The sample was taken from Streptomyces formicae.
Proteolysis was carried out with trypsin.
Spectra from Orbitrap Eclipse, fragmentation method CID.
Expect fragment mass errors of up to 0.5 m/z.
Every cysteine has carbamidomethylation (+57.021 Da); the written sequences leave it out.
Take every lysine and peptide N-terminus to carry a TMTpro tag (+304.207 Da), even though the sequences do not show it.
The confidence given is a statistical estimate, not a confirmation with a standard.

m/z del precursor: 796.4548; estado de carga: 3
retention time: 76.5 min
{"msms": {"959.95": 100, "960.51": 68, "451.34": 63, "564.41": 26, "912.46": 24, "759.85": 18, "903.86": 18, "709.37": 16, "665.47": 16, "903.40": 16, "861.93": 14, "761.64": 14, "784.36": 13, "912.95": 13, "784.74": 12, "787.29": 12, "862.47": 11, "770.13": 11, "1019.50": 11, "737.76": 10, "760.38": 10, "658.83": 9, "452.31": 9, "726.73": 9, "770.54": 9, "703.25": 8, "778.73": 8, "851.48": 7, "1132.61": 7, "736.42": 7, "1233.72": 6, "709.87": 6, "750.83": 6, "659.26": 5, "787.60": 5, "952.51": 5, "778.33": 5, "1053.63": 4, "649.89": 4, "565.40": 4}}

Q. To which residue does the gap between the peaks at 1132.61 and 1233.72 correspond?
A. The match is threonine (T): gap 101.11, residue mass 101.05.

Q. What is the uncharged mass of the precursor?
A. 2386.343 Da, obtained as 3 × (m/z − 1.00728).

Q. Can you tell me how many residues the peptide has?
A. Length: 17 residues.

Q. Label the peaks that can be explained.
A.
451.34: y1
452.31: y1 M+1
564.41: y2
565.40: y2 M+1
658.83: b10-H2O 2+
665.47: y3
709.37: b11-H2O 2+
736.42: y4
759.85: b12-H2O 2+
851.48: y5
861.93: b14 2+
912.46: b15 2+ or y14 2+
952.51: y6
959.95: b16-H2O 2+
1019.50: b7
1053.63: y7
1132.61: b8
1233.72: b9

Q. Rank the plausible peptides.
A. TGTDQLVLTTTTDATLK
Conf.: very high

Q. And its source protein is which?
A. L-proline glycine betaine binding ABC transporter protein ProX (KY5_4464, A0A291QCY5), residues 220 to 236.

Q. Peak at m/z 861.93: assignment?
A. The signal at m/z 861.93 is annotated b14 2+: the first 14 residues (TGTDQLVLTTTTDA), charge 2+.

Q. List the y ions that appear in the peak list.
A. y1, y2, y3, y4, y5, y6 and y7.